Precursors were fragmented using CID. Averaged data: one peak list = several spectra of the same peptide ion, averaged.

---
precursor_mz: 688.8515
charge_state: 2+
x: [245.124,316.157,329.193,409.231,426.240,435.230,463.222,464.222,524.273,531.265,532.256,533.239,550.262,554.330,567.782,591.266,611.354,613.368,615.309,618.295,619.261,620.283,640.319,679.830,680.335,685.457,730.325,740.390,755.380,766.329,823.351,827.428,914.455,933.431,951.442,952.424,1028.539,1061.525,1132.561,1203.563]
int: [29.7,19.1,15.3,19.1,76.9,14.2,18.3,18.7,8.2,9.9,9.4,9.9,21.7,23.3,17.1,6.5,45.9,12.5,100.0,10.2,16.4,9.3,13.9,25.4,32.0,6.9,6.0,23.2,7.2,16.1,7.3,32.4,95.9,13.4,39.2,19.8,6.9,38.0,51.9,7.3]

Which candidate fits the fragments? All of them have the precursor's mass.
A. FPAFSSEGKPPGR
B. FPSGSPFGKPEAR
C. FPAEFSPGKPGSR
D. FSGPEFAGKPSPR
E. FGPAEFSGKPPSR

A fits best. b and y ion matches: 18 for A, 4 for B, 6 for C, 1 for D and 1 for E.

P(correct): 0.99
Fragment assignments:
- b2, 245.124
- b3, 316.157
- y3, 329.193
- y4, 426.240
- a4, 435.230
- b4, 463.222
- y10++, 531.265
- b5-H2O, 532.256
- b5, 550.262
- y5, 554.330
- y6, 611.354
- y12++, 615.309
- int. PAFSSE, 619.261
- prec-H2O++, 679.830
- prec-NH3++, 680.335
- y7, 740.390
- b7, 766.329
- b8, 823.351
- y8, 827.428
- y9, 914.455
- b9-H2O, 933.431
- b9, 951.442
- y10, 1061.525
- y11, 1132.561